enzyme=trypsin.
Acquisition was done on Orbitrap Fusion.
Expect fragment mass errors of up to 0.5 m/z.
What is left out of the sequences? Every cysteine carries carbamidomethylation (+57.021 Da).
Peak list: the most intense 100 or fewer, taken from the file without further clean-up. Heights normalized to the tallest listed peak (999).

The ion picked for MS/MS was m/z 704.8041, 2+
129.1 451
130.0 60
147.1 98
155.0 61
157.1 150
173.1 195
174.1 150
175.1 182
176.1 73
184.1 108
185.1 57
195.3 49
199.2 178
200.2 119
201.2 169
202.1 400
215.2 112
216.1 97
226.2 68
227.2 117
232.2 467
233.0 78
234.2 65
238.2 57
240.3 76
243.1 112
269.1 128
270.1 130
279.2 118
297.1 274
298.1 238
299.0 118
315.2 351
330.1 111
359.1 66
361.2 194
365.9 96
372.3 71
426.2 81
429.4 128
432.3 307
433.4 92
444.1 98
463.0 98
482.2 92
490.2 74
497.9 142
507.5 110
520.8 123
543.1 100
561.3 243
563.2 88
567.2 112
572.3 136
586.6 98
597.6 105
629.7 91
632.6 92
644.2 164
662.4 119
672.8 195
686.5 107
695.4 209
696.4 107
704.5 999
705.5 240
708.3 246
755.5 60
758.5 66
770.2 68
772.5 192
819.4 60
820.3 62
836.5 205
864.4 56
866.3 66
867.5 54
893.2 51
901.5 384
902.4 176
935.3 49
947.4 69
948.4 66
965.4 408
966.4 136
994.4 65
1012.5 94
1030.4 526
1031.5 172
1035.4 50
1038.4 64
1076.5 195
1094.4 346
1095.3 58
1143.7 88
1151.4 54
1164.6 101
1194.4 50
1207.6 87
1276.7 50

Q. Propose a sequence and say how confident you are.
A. NSLEEQM(+15.99)EAEGR (99%)

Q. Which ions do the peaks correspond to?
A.
* 175.1 = y1
* 232.2 = y2
* 361.2 = y3
* 432.3 = y4
* 561.3 = y5
* 708.3 = y6
* 836.5 = y7
* 965.4 = y8
* 1094.4 = y9
* 1207.6 = y10
* 202.1 = b2
* 315.2 = b3
* 444.1 = b4
* 819.4 = y7-NH3
* 947.4 = y8-H2O
* 184.1 = b2-H2O
* 297.1 = b3-H2O
* 426.2 = b4-H2O
* 1030.4 = b9-H2O
* 433.4 = y4 M+1
* 966.4 = y8 M+1
* 1031.5 = b9-H2O M+1
* 1095.3 = y9 M+1

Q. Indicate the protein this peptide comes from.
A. Enoyl-CoA hydratase/isomerase (MSMEG_4299, A0R088), residues 223 to 234.

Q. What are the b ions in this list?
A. b2, b3 and b4.

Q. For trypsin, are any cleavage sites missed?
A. Count: 0.